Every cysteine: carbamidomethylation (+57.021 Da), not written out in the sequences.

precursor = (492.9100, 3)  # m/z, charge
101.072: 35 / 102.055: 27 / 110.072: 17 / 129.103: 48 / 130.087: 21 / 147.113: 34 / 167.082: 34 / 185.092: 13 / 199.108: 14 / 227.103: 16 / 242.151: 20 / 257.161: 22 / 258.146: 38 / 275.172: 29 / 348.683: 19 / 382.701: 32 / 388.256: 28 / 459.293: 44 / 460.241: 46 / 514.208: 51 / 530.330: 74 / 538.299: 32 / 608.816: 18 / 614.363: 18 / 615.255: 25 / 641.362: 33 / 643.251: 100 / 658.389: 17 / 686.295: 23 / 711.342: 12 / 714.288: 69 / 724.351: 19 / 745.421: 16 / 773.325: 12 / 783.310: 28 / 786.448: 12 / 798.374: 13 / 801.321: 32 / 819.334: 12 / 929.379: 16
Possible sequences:
#1 EMDREASQAALQK: 99%
Molecular formula: C59H101N19O23S
Precursor mass error: +2.9 ppm
Matched intensity: 67%
Taxon: Homo sapiens
Neutral mass: 1475.708 Da
Peak identities:
643.251  b5-H2O
530.330  y5
714.288  b6-H2O
514.208  b4-H2O
129.103  y1-H2O
459.293  y4
258.146  y2-NH3
101.072  imm Q
147.113  y1
641.362  y6-NH3
801.321  b7-H2O
275.172  y2
388.256  y3
102.055  a1
257.161  y2-H2O
130.087  y1-NH3
242.151  internal-LQ
608.816  y11++
658.389  y6
929.379  b8-H2O
745.421  y7
819.334  b7

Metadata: Sample from Homo sapiens. Experimental condition: material: stimulated saliva; extract: LysC and trypsin digest; method: nano-LC C18 reversed phase, Q Exactive HF, top12 DDA HCD. The enzyme used for digestion was trypsin. Ion dissociation was performed by HCD.